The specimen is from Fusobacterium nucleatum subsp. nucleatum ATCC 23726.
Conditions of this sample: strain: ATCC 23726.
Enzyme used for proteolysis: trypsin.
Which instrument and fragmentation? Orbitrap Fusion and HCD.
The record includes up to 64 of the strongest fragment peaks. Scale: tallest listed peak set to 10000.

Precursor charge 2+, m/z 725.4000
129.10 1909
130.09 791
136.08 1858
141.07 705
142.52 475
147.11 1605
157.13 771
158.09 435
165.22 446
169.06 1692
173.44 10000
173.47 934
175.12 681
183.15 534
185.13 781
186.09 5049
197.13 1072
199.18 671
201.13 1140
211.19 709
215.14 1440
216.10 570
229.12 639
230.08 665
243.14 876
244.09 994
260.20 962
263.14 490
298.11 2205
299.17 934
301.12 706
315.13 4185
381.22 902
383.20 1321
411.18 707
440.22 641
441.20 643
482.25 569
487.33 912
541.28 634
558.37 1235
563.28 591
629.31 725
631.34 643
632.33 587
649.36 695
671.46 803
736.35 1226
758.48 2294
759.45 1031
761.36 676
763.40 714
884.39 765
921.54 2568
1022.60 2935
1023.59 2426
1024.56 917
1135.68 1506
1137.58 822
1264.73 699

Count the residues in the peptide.
13 residues.

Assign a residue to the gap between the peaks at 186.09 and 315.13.
A residue mass of 129.04, that of glutamate (E), matches the observed gap of 129.04.

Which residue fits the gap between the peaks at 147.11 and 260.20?
The gap amounts to 113.09; the matching residue is leucine or isoleucine (L/I) at residue mass 113.08.

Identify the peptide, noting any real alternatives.
ANELTYSLANILK (99%)

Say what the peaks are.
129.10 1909 [y1-H2O]
130.09 791 [y1-NH3]
136.08 1858 [Imm-Y]
141.07 705 [?]
142.52 475 [?]
147.11 1605 [y1]
157.13 771 [internal-LA-CO]
158.09 435 [a2]
165.22 446 [?]
169.06 1692 [b2-NH3]
173.44 10000 [?]
173.47 934 [?]
175.12 681 [?]
183.15 534 [?]
185.13 781 [internal-LA]
186.09 5049 [b2]
197.13 1072 [internal-LT-H2O]
199.18 671 [?]
201.13 1140 [internal-SL]
211.19 709 [?]
215.14 1440 [internal-LT]
216.10 570 [internal-NE-CO]
229.12 639 [?]
230.08 665 [?]
243.14 876 [internal-EL]
244.09 994 [internal-NE]
260.20 962 [y2]
263.14 490 [?]
298.11 2205 [b3-NH3]
299.17 934 [internal-LAN]
301.12 706 [?]
315.13 4185 [b3]
381.22 902 [?]
383.20 1321 [?]
411.18 707 [b4-NH3]
440.22 641 [?]
441.20 643 [?]
482.25 569 [?]
487.33 912 [y4]
541.28 634 [?]
558.37 1235 [y5]
563.28 591 [?]
629.31 725 [?]
631.34 643 [?]
632.33 587 [?]
649.36 695 [?]
671.46 803 [?]
736.35 1226 [?]
758.48 2294 [y7]
759.45 1031 [?]
761.36 676 [?]
763.40 714 [?]
884.39 765 [?]
921.54 2568 [y8]
1022.60 2935 [y9]
1023.59 2426 [?]
1024.56 917 [?]
1135.68 1506 [y10]
1137.58 822 [?]
1264.73 699 [y11]

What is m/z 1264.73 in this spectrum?
m/z 1264.73 is assigned as y11, that is, the last 11 residues (ELTYSLANILK), charge 1+.